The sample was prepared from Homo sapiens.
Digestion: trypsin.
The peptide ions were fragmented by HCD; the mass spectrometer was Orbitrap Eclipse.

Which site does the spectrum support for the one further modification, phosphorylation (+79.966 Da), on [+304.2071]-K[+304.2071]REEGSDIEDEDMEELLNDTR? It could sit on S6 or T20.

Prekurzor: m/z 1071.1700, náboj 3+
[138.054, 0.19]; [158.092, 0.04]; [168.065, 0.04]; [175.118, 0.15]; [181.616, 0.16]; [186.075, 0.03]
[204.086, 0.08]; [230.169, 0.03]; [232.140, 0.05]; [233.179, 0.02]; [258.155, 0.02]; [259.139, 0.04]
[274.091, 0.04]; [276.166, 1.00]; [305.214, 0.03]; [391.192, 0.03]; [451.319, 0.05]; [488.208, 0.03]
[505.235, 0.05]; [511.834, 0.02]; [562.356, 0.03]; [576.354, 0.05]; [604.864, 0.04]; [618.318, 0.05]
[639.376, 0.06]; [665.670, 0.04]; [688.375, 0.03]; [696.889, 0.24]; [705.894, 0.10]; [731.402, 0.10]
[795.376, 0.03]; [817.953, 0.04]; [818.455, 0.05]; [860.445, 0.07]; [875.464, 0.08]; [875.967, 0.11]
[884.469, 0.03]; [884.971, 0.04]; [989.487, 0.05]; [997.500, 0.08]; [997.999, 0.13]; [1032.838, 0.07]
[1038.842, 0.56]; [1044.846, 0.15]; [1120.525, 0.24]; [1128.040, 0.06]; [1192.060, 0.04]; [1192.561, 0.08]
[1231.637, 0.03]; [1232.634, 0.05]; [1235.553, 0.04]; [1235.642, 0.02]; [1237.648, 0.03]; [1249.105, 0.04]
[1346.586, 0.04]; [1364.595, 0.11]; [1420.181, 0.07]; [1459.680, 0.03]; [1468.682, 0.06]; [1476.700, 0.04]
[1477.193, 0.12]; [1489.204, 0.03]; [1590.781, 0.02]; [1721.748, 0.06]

Ion evidence (y2 at 276.166, y9 at 1120.525 and y11 at 1364.595) fits S6, not T20. S6 bears the modification, and the peptide is [+304.2071]-K[+304.2071]REEGS[+79.9663]DIEDEDMEELLNDTR.

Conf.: 0.99
Peak annotations: 276.166: y2, 1120.525: y9, 696.889: b7-H3PO4++, 175.118: y1, 997.999: b12-H3PO4++ M+1, 1364.595: y11, 875.967: b10-H3PO4++ M+1, 731.402: y6, 997.500: b12-H3PO4++, 1192.561: b15-H3PO4++ M+1, 875.464: b10-H3PO4++, 860.445: y7, 1721.748: y14, 639.376: b6-H3PO4++, 989.487: y8, 576.354: b4++, 818.455: b9-H3PO4++ M+1, 618.318: y5, 505.235: y4, 1346.586: y11-H2O, 158.092: y1-NH3, 259.139: y2-NH3, 1235.553: y10, 604.864: b5++, 817.953: b9-H3PO4++, 1192.060: b15-H3PO4++, 305.214: intact tag, 391.192: y3, 488.208: y4-NH3, 511.834: b3++, 258.155: y2-H2O